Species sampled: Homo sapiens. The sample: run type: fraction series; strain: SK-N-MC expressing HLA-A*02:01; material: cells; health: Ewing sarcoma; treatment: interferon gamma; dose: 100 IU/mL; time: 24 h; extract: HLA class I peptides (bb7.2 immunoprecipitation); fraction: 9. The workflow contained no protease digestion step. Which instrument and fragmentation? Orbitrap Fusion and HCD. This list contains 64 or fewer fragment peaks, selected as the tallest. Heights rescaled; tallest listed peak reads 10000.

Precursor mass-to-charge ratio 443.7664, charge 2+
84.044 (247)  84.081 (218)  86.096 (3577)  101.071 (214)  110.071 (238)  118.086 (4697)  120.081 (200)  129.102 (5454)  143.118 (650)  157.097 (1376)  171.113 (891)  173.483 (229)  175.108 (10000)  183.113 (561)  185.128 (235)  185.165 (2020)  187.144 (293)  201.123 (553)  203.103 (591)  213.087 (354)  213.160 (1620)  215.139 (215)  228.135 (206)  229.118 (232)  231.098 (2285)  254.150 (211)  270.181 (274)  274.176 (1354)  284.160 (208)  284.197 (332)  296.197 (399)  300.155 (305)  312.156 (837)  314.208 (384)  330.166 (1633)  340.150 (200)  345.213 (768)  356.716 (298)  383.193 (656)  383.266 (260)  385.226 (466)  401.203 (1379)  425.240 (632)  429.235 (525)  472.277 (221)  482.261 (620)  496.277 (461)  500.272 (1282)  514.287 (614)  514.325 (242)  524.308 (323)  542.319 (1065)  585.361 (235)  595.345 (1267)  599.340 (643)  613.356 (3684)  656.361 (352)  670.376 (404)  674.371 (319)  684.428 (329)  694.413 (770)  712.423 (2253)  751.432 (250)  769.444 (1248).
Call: IVTEVAVGV 0.90 or TLSVIASPV 0.05
Different peptides fit this precursor.
Chemical formula: C40H71N9O13 | Mass error: +1.3 ppm | Share of listed intensity explained: 78% | Bonds covered: 6 of 8 | Neutral mass: 885.518 Da
Explained peaks for the first candidate:
- 84.044: imm E-18
- 86.096: imm L/I
- 118.086: y1
- 143.118: int. VA-28
- 157.097: y2-18
- 171.113: int. VA
- 175.108: y2
- 183.113: int. VT-18
- 185.165: a2
- 201.123: int. VT
- 203.103: int. TE-28
- 213.087: int. TE-18
- 213.160: b2
- 228.135: int. AVG
- 229.118: int. EV
- 231.098: int. TE
- 270.181: int. VAV
- 274.176: y3
- 296.197: b3-18
- 300.155: int. EVA
- 312.156: int. VTE-18
- 314.208: b3
- 330.166: int. VTE
- 345.213: y4
- 401.203: int. TEVA
- 425.240: b4-18
- 429.235: int. VTEV
- 514.325: a5
- 524.308: b5-18
- 542.319: b5
- 585.361: a6
- 595.345: b6-18
- 613.356: b6
- 656.361: y7-18
- 674.371: y7
- 684.428: a7
- 694.413: b7-18
- 712.423: b7
- 751.432: b8-18
- 769.444: b8